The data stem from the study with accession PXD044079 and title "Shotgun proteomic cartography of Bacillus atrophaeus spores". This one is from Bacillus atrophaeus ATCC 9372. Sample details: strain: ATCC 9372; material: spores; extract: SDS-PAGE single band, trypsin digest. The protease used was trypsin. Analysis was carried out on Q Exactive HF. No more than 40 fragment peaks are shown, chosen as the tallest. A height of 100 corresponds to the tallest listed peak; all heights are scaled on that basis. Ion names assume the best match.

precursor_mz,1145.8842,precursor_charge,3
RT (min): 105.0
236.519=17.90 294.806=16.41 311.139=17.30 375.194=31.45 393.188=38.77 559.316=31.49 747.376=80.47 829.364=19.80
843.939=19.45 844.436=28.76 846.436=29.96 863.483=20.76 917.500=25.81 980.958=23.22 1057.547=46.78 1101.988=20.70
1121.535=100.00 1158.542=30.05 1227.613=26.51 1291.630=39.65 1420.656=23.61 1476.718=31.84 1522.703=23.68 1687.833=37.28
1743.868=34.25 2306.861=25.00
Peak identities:
m/z 375.194: y3
m/z 559.316: y5
m/z 747.376: y7
m/z 846.436: y8
m/z 917.500: y9
m/z 1121.535: y11
m/z 1291.630: y13
m/z 1476.718: y15
m/z 843.939: y17^2
m/z 1743.868: y18
m/z 393.188: b4
m/z 1522.703: b32-17^2
m/z 844.436: y17^2 13C
ID: TPGHPEYGHTAGVDATTGPLGQGIGM[Oxidation]AVGMAIAER (prob. 90%)
Modified residues: oxidation on M26
Molecular formula: C146H231N43O49S2
Calculated mass: 3434.6347 Da
Bond coverage: 11 of 34
Protein: Transketolase (BATR1942_06975, A0ABM5LWU4)
Position in protein: 98-132
Order not fixed by the main ion series: T1-H4, P5-T17, P19-L20, G21-Q22, G23-I24, G25-M26, G29-M30, A31-I32, A33-R35